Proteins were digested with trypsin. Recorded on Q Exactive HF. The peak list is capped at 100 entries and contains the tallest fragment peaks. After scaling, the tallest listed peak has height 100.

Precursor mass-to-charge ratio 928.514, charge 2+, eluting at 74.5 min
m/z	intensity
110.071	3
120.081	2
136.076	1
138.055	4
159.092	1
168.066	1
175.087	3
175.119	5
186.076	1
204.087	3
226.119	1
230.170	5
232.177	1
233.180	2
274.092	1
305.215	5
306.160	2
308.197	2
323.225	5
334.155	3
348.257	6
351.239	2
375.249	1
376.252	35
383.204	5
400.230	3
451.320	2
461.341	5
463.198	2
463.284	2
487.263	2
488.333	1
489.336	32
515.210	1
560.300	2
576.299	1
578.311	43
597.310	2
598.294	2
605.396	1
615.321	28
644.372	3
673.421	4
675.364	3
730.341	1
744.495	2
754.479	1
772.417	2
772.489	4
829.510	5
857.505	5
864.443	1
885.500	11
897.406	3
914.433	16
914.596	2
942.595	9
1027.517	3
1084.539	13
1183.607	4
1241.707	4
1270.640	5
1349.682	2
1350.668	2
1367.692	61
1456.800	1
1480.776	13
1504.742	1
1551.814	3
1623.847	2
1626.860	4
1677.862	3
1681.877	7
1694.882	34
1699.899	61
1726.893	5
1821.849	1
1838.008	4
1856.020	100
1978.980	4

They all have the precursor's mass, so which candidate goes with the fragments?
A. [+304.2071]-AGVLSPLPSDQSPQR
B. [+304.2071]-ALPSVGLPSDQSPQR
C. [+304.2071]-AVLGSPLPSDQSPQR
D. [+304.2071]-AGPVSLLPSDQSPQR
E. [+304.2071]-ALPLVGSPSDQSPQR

B
The matched b and y ions number 14 for A, 20 for B, 14 for C, 14 for D and 15 for E.

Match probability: 99%
Marked peaks: y(1) = 175.119, y(3) = 400.230, y(4) = 487.263, y(5) = 615.321, y(6) = 730.341, y(8) = 914.433, y(9) = 1027.517, y(10) = 1084.539, y(11) = 1183.607, y(12) = 1270.640, y(13) = 1367.692, y(14) = 1480.776, b(1) = 376.252, b(2) = 489.336, b(4) = 673.421, b(5) = 772.489, b(6) = 829.510, b(7) = 942.595, b(10) = 1241.707, b(12) = 1456.800, y(3)-NH3 = 383.204, y(5)-H2O = 597.310, y(5)-NH3 = 598.294, y(8)-NH3 = 897.406, y(13)-H2O = 1349.682, y(13)-NH3 = 1350.668, b(5)-H2O = 754.479, a(1) = 348.257, a(2) = 461.341, a(5) = 744.495, a(7) = 914.596, p = 1856.020, internal PQ = 226.119, internal PSDQS = 515.210, intact tag = 305.215